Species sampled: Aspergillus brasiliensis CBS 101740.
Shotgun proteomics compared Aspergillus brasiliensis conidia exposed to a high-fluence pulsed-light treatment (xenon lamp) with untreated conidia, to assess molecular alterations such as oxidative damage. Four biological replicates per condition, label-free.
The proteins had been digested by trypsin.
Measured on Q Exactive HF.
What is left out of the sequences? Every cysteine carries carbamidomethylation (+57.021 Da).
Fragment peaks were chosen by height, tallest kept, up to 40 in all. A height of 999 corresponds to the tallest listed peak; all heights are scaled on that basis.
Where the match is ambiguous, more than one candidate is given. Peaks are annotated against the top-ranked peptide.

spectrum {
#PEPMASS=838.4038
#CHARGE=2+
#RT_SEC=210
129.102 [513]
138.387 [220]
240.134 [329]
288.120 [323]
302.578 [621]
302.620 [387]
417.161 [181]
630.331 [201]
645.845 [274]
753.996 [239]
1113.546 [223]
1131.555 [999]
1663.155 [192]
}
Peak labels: y10 1131.56; y11^2 630.33; b3 288.12; b4 417.16; y1-18 129.10; y10-18 1113.55
Match: SAEEKPAEEKATEEK
Probability correct: 60%
Observed mass: 1674.793 Da